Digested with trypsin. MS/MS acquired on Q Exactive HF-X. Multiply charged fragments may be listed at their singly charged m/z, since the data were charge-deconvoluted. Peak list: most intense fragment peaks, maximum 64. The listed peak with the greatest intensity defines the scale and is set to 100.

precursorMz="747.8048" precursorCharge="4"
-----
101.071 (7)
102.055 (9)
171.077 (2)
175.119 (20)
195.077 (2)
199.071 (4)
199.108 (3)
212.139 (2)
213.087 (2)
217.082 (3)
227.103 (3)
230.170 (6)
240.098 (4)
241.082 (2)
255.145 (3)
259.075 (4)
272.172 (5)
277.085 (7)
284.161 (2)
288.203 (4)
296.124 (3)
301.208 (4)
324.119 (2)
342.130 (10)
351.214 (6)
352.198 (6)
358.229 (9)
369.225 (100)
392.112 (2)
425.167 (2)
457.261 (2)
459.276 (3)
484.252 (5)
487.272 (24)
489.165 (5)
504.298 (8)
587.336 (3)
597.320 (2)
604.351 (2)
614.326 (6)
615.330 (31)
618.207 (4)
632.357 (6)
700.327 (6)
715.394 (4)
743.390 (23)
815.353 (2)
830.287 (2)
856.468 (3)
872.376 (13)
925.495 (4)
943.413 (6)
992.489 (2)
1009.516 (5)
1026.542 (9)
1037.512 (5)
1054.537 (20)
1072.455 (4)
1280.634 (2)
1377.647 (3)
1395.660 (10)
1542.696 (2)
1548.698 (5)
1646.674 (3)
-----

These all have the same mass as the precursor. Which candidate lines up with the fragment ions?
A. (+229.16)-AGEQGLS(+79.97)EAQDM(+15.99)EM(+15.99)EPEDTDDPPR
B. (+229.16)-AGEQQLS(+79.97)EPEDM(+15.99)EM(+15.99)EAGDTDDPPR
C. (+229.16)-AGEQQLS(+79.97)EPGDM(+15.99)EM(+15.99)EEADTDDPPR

Best fit: B
The number of matched b and y ions is 10 for A, 15 for B and 12 for C.

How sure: 99%
What each peak is: 369.225 (y3), 615.330 (b4), 487.272 (b3), 743.390 (b5), 175.119 (y1), 1054.537 (b8-H3PO4), 872.376 (y8), 1395.660 (b11-H3PO4), 342.130 (int(PED)), 358.229 (b2), 102.055 (imm E), 101.071 (imm Q), 277.085 (int(M(+15.99)E)), 943.413 (y9), 230.170 (intact tag), 700.327 (y6), 351.214 (y3-H2O), 352.198 (y3-NH3), 484.252 (y4), 272.172 (y2), 489.165 (int(PEDM(+15.99))), 715.394 (a5), 199.071 (int(DT-H2O)), 259.075 (int(M(+15.99)E-H2O)), 925.495 (b7-H3PO4), 301.208 (b1), 1072.455 (y10), 618.207 (int(PEDM(+15.99)E)), 587.336 (a4), 227.103 (int(EP)), 856.468 (b6), 459.276 (a3), 255.145 (y2-NH3), 199.108 (int(EP-CO)), 217.082 (int(DT)), 1280.634 (b10-H3PO4), 815.353 (y7), 324.119 (int(PED-H2O)), 1542.696 (b12-H3PO4), 392.112 (int(EDM(+15.99))), 213.087 (int(DP)), 425.167 (int(DDPP)), 597.320 (b4-H2O)